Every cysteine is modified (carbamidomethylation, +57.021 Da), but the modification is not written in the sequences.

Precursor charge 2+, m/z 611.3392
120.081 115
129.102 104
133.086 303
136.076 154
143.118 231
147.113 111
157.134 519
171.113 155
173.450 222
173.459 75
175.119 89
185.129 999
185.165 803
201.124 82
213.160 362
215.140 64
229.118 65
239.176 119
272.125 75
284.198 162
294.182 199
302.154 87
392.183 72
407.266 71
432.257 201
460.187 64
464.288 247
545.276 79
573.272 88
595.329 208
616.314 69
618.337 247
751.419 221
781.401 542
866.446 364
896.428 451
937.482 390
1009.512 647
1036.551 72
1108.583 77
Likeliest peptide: LVIDYWSLGR, probability 0.90
Mods: none; Chemical formula: C58H88N14O15; Monoisotopic mass: 1220.6554 Da; Mass error: +6.9 ppm; Explained intensity: 40%; Bond coverage: 7 of 9; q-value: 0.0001; Source protein: Ribonuclease H1 N-terminal domain-containing protein (HMPREF0397_0074, D5RA39); Residues: 160-169
Explained peaks:
a2	185.165
y8	1009.512
y6	781.401
y7	896.428
b2	213.160
y5	618.337
y4	432.257
imm Y	136.076
y1	175.119
y9	1108.583
int IDY	392.183

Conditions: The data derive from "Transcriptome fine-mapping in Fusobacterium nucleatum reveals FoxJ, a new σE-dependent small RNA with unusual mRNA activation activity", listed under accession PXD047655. Sampled organism(s): Fusobacterium nucleatum subsp. nucleatum ATCC 23726. Proteins were cut into peptides with trypsin. The instrument in this experiment was Orbitrap Fusion; ions were fragmented by HCD.